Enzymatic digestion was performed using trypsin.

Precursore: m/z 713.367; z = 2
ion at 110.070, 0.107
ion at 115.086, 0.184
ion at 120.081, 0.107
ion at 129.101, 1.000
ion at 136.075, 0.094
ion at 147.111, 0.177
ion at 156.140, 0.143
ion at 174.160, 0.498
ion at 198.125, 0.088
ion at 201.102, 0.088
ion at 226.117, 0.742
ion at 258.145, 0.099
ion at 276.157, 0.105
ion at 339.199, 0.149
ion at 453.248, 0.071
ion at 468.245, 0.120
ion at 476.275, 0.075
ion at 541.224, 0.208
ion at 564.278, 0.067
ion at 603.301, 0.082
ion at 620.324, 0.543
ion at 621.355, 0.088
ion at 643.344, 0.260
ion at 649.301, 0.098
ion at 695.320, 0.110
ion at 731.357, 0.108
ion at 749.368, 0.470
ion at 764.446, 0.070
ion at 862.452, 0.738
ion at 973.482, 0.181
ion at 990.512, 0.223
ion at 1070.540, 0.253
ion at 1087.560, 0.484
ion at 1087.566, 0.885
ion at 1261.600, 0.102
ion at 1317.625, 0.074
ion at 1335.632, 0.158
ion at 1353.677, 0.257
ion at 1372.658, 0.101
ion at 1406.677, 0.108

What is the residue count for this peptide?
Its length is 13 residues.

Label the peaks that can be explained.
147.111: y1 +K
276.157: y2 +E
476.275: y4 +SI
620.324: y6 +GS
749.368: y7 +E
862.452: y8 +L
990.512: y9 +Q
1087.566: y10 +P
564.278: b5
129.101: y1-H2O
258.145: y2-H2O
603.301: y6-NH3
731.357: y7-H2O
973.482: y9-NH3
1070.540: y10-NH3
1261.600: b12-H2O
198.125: internal-PQ-CO
226.117: internal-PQ
453.248: internal-NLPQ
468.245: internal-PQLE

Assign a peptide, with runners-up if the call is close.
  (-17.03)-QNLPQLEGSSIEK	99%

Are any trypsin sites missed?
None present.